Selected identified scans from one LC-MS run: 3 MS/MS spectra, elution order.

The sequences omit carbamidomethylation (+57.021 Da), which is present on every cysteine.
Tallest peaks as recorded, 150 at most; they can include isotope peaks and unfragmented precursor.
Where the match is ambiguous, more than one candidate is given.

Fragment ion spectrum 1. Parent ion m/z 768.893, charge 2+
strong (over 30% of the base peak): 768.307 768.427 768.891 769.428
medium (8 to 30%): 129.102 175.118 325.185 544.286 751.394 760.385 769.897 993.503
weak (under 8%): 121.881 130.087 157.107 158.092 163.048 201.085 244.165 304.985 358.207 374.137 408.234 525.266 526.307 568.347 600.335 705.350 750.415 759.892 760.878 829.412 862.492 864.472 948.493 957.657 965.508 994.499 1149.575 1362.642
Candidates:
1. RLHATEGVEPGSQR (confidence 0.90)
Organism: Mus musculus
Neutral mass: 1535.771 Da
Fragment ions:
y1: 175.118
y5: 544.286
y8: 829.412
b8: 864.472
b9: 993.503
y1-H2O: 157.107
y1-NH3: 158.092
a9: 965.508
p-H2O^2: 759.892
p-NH3^2: 760.385
p^2: 768.891
b9 M+1: 994.499

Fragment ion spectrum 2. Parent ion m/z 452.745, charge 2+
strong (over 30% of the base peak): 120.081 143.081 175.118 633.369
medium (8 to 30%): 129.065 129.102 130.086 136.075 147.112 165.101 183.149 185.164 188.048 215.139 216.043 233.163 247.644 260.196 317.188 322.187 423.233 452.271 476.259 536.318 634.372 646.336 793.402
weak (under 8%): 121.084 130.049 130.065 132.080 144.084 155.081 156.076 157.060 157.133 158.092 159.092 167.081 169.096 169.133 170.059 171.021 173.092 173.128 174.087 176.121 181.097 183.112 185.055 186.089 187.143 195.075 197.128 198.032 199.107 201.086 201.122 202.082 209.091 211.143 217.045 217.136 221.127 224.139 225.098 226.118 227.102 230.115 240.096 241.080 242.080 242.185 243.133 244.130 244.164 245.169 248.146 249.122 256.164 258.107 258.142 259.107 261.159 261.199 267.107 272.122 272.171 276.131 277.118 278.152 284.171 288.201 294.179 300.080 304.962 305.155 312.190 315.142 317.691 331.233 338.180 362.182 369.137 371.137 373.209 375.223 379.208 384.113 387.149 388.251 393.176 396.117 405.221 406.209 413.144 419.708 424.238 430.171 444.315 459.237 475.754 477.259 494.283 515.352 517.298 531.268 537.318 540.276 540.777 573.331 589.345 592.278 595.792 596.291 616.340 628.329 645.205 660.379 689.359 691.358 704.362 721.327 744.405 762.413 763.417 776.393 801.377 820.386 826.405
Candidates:
1. AAEPLTFR (confidence 0.99)
Neutral mass: 903.475 Da
Fragment ions:
y1: 175.118
y2: 322.187
y3: 423.233
y4: 536.318
y5: 633.369
y5^2: 317.188
y6: 762.413
b2: 143.081
b3: 272.122
y1-NH3: 158.092
y3-H2O: 405.221
y3-NH3: 406.209
y5-NH3: 616.340
y6-H2O: 744.405
a3: 244.130
internal AE-CO: 173.092
internal PL-CO: 183.149
internal LT-CO: 187.143
internal LT-H2O: 197.128
internal EP-CO: 199.107
internal AE: 201.086
internal EP-H2O: 209.091
internal PL: 211.143
internal LT: 215.139
internal TF-CO: 221.127
internal EP: 227.102
internal TF: 249.122
internal PLT-H2O: 294.179
internal PLT: 312.190
Imm-F: 120.081
Imm-F M+1: 121.084
b2 M+1: 144.084
y1 M+1: 176.121
y5^2 M+1: 317.691
y3 M+1: 424.238
y4 M+1: 537.318
y5 M+1: 634.372
y6 M+1: 763.417

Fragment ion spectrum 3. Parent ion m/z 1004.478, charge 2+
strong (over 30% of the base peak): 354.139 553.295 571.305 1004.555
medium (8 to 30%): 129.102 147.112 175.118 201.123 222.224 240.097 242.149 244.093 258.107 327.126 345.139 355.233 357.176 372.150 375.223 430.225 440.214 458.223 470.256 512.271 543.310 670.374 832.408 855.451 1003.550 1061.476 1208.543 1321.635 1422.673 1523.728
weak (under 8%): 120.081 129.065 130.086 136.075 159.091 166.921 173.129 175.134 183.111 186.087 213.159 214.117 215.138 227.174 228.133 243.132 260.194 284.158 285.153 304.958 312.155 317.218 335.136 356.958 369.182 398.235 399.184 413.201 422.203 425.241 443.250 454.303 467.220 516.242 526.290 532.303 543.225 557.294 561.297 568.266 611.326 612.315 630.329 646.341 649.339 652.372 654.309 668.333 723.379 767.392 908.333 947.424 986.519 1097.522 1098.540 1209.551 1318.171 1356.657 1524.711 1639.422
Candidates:
1. EQNLTTLFNDGENSQGLK (confidence 0.99)
Organism: Mus musculus
Neutral mass: 2006.941 Da
Fragment ions:
y1: 147.112
y2: 260.194
y3: 317.218
y5: 532.303
y6: 646.341
y8: 832.408
y9: 947.424
y10: 1061.476
y11: 1208.543
y12: 1321.635
y13: 1422.673
y14: 1523.728
b2: 258.107
b3: 372.150
y1-H2O: 129.102
y1-NH3: 130.086
b2-H2O: 240.097
b3-H2O: 354.139
b4-H2O: 467.220
b5-H2O: 568.266
internal NLTT: 430.225
Imm-F: 120.081
y11 M+1: 1209.551

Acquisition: In terms of species, the sample is from Mus musculus. Conditions of this sample: material: male germ cells; fraction: fraction 1. Enzyme: trypsin. Tandem mass spectra were obtained on Q Exactive HF by means of HCD fragmentation.